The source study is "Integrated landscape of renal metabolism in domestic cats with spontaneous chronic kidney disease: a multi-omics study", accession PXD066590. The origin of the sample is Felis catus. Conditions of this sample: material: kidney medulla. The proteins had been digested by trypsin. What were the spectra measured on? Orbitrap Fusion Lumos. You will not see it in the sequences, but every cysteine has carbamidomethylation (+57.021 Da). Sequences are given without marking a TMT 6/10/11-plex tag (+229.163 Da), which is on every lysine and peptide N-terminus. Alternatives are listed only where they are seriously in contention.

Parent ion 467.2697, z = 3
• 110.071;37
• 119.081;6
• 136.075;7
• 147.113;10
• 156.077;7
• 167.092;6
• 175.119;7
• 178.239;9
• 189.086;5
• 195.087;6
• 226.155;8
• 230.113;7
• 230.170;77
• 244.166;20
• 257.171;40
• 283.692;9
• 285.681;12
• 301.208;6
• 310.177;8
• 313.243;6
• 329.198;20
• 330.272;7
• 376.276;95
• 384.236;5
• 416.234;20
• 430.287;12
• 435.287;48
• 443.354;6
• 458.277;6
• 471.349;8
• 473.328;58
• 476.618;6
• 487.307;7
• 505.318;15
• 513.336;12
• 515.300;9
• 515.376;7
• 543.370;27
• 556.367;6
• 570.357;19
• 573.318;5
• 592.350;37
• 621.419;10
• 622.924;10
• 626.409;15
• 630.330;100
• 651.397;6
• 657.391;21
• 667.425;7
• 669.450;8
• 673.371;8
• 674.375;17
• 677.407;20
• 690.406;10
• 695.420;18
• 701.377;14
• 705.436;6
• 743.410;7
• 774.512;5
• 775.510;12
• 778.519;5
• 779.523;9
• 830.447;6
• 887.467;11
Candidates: {"ADVDISGHK": "99%"}
Mods: only the fixed ones | Molecular formula: C55[13C]8H104N14[15N]2O19 | Calculated monoisotopic mass: 1398.7873 Da | Error: -0.0 ppm | From protein: AHNAK nucleoprotein (AHNAK, A0ABI8ARF9) | Position in protein: 697-705 | Taxon: Felis catus | Observed mass: 1398.787 Da | Order not fixed by the main ion series: none
Assigned peaks:
y1	376.28
y2	513.34
y2++	257.17
y3	570.36
y3++	285.68
y4	657.39
y4++	329.20
b1	301.21
b2	416.23
b3	515.30
b4	630.33
b5	743.41
b6	830.45
b7	887.47
a3	487.31
internal GH-CO	167.09
internal GH	195.09
H immonium	110.07
tag ion	230.17